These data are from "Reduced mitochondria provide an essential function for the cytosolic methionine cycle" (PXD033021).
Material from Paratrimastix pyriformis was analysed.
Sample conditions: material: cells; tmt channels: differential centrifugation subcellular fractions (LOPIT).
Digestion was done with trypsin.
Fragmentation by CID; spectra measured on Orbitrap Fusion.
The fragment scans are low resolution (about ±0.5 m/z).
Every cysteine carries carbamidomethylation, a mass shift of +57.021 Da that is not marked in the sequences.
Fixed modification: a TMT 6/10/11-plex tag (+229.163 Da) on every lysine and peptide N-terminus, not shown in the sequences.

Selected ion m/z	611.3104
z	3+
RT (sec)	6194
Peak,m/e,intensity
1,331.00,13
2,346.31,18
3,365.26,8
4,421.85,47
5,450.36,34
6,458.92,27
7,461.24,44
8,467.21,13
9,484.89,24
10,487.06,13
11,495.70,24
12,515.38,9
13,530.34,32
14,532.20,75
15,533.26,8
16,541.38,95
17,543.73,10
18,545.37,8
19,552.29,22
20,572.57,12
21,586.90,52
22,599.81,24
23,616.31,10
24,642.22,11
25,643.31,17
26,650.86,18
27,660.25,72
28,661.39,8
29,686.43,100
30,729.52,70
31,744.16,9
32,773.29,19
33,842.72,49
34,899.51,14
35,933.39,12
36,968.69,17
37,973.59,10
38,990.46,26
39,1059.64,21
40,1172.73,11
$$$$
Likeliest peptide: EADALLGCIQADGNR
Estimated confidence: secure, 99%
Elemental formula: C72[13C]4H127N22[15N]O27S; Mass error: -0.2 ppm; Intensity explained: 79%; Bonds covered: 10 of 14; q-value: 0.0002; Precursor neutral mass: 1830.909 Da
Labelled peaks:
686.43,b11^2+
532.20,y5
660.25,y6
729.52,b5
586.90,b9^2+
842.72,b6
421.85,b6^2+
461.24,y4
450.36,b7^2+
530.34,b8^2+
990.46,y9
495.70,y9^2+
599.81,y11-H2O^2+
552.29,y10^2+
1059.64,b8
773.29,y7
346.31,y3
650.86,b10^2+
643.31,y6-NH3
899.51,b7
467.21,y8^2+
933.39,y8
642.22,y6-H2O or b10-H2O^2+
1172.73,b9
616.31,b4
744.16,b12^2+
545.37,b3
533.26,y5 isotope
661.39,y6 isotope